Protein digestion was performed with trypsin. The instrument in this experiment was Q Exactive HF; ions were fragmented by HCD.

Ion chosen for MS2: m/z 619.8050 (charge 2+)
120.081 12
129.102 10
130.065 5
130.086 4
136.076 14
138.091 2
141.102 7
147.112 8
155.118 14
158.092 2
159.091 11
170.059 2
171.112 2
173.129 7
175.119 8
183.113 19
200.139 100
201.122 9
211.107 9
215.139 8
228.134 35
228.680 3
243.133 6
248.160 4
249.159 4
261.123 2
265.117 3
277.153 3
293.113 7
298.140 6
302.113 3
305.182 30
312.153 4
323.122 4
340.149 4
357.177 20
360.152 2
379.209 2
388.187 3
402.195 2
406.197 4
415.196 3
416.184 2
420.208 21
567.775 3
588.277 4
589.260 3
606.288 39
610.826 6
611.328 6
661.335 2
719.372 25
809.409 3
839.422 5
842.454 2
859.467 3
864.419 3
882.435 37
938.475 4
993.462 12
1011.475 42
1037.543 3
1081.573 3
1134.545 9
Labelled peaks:
147.11 y1 +K
248.16 y2 +T
305.18 y3 +G
420.21 y4 +D
606.29 y5 +W
719.37 y6 +L
882.44 y7 +Y
1011.48 y8 +E
228.13 b2 +NL
357.18 b3 +E
129.10 y1-H2O
130.09 y1-NH3
402.20 y4-H2O
588.28 y5-H2O
589.26 y5-NH3
864.42 y7-H2O
993.46 y8-H2O
211.11 b2-NH3
340.15 b3-NH3
200.14 a2
215.14 internal LE-CO
243.13 internal LE
249.16 internal YL-CO
265.12 internal EY-CO
277.15 internal YL
293.11 internal EY
302.11 internal WD
388.19 internal LEY-H2O
406.20 internal LEY
415.20 internal LWD
136.08 Y immonium
159.09 W immonium
Candidate: NLEYLWDGTK
Certainty: 75%
Competing matches: NLEYIWDGTK 20%